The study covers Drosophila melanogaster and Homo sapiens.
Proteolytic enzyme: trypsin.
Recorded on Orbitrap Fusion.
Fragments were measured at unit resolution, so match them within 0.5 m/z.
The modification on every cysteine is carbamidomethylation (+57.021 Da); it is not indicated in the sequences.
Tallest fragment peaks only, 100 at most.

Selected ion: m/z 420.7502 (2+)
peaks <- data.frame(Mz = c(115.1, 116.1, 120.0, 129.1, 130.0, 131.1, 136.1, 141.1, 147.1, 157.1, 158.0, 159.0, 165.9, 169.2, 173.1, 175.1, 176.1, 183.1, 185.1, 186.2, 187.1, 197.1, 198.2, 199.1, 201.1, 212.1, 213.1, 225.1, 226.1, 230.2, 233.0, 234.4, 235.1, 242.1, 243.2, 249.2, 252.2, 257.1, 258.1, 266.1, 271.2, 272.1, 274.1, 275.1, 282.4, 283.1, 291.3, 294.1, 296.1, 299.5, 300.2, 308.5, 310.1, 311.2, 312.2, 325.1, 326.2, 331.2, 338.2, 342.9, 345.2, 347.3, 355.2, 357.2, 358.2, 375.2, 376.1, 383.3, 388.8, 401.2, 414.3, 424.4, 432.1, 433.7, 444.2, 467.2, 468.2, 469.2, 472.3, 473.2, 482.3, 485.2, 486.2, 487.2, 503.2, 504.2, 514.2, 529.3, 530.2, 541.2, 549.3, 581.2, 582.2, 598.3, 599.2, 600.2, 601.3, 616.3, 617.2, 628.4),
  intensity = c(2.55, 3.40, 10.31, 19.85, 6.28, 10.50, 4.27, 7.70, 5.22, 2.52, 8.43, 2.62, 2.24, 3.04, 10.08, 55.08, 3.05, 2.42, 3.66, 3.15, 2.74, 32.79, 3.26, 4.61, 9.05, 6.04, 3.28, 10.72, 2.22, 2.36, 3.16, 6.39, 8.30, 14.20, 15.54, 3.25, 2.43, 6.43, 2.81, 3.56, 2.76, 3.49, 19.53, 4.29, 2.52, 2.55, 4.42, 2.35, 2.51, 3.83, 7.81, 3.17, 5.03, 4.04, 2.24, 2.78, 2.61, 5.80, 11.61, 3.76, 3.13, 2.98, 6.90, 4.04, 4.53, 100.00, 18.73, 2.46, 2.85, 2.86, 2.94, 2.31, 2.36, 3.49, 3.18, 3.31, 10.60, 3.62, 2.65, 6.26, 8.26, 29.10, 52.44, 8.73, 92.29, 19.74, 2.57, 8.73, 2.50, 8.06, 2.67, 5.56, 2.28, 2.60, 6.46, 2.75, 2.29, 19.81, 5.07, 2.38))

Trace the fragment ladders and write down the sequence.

For the precursor at m/z 420.7502 in charge state 2+, the neutral mass is 839.486 Da.

y ladder from the C-terminus, baseline water + proton = 19.018:
y1 175.1: +156.1 = R
y2 274.1: +99.0 = V
y3 375.2: +101.1 = T
y4 503.2: +128.0 = K/Q
y5 616.3: +113.1 = L/I
Step from the final y ion to the whole peptide (MH+): 224.2 = a mass that would fit H + S

The b series is read from the N-terminus and starts from a proton (1.007):
b2 225.1: +224.1 = a mass that would fit H + S
b3 338.2: +113.1 = L/I

Reading, N- to C-terminus: {224.1}L(K/Q)TVR (unresolved stretches are given as masses). I and L are not distinguished.

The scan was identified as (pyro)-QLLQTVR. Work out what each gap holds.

The gap of 224.1 is (pyro)-QL, calculated 224.116.
The whole peptide comes to 839.487 Da, against 839.486 measured.

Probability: 0.99
Fragment ions:
mz,ion
158.0,y1-NH3
175.1,y1
197.1,a2
225.1,b2
274.1,y2
338.2,b3
375.2,y3
376.1,y3 M+1
485.2,y4-H2O
486.2,y4-NH3
487.2,y4-NH3 M+1
503.2,y4
504.2,y4 M+1
549.3,b5-H2O
598.3,y5-H2O
616.3,y5
617.2,y5 M+1